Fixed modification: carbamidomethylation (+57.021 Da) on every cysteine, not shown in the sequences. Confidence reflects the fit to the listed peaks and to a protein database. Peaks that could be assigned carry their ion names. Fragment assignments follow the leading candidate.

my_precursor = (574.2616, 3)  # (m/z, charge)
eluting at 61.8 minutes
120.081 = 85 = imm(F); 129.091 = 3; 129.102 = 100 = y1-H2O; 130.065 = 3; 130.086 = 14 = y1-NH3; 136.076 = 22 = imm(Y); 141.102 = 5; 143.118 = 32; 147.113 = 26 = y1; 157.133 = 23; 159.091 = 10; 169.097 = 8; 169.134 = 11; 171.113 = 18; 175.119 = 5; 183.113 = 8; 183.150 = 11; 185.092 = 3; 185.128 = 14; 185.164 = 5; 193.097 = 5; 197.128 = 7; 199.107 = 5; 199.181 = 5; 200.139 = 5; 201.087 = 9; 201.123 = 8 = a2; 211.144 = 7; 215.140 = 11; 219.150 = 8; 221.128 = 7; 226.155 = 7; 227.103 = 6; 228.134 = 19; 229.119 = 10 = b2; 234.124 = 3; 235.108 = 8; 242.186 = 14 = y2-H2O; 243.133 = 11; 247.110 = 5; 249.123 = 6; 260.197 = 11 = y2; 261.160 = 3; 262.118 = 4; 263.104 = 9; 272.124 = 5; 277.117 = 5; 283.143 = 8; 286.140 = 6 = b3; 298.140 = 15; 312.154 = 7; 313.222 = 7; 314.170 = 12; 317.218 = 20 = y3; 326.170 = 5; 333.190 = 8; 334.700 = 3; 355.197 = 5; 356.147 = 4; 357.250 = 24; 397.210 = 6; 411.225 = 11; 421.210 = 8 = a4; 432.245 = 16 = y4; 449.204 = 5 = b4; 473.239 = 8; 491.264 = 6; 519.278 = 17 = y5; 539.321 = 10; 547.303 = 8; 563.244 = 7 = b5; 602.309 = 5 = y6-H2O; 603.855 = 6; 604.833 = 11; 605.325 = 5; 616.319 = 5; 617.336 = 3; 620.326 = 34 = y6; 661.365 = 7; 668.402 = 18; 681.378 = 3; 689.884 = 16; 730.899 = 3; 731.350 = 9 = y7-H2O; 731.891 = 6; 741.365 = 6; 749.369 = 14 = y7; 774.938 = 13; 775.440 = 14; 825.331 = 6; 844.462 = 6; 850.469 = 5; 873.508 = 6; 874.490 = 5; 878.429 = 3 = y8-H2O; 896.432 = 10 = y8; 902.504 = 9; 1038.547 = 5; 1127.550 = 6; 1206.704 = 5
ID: LDGYNFDFETSN[+0.9840]GIK
Confidence: 0.99
Mods: deamidation on N12 | Formula: C77H109N17O28 | Theoretical neutral mass: 1719.7628 Da | Error: +0.1 ppm | Share of listed intensity explained: 41% | Cleavages seen: 12 of 14 | Protein's organism: Psylliodes chrysocephalus | Observed mass: 1719.763 Da

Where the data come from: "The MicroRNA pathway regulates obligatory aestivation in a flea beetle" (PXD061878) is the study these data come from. The sample analysed here came from Psylliodes chrysocephalus. Sample conditions: material: whole body, adult females (pool of 4). Digestion was done with trypsin. Instrument and fragmentation method: Q Exactive, HCD.